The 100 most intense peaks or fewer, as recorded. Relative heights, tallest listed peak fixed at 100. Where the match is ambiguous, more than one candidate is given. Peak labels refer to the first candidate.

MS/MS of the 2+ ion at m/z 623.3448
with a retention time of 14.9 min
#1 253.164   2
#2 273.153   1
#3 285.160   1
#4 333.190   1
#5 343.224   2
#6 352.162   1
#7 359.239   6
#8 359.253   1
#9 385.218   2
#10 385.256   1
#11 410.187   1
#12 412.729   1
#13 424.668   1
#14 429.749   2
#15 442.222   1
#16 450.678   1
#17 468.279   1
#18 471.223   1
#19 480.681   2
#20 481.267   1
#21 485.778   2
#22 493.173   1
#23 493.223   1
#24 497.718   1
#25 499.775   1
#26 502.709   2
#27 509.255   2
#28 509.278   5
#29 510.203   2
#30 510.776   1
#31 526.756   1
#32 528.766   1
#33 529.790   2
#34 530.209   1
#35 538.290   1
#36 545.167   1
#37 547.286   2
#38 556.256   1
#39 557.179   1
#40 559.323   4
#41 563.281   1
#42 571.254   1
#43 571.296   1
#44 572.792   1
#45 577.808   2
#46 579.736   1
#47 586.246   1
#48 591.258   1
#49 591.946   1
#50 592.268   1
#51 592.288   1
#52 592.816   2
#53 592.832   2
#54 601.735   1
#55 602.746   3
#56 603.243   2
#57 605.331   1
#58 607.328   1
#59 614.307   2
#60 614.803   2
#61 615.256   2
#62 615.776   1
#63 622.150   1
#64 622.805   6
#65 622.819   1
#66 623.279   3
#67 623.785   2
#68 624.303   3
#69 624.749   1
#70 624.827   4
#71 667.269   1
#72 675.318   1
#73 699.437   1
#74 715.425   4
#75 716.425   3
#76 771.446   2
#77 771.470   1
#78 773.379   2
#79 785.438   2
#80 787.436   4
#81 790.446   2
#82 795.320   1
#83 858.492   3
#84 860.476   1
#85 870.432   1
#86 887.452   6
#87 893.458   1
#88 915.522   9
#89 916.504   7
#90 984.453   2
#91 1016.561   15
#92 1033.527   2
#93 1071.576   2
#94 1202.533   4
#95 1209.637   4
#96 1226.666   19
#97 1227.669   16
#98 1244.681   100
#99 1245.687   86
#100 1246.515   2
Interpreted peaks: y(5)^2 273.153, y(3) 359.239, y(7)-H2O^2 385.218, y(7) 787.436, b(8)-NH3 870.432, b(8) 887.452, y(8) 915.522, b(10) 1071.576, parent 1245.687
What it could be:
1) SSRKELAN[Deamidated]AIR	0.50

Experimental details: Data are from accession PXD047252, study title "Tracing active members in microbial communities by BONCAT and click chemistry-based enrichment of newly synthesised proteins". The study covers Saccharomyces cerevisiae and Escherichia coli str. K-12 substr. W3110. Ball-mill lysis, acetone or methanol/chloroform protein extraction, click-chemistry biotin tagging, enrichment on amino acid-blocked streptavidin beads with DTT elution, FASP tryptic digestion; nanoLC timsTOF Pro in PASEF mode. Recorded for this sample: extract: newly synthesised protein eluate (amino acid-blocked streptavidin beads). Enzyme used for proteolysis: trypsin. What were the spectra measured on? Bruker Daltonics timsTOF series.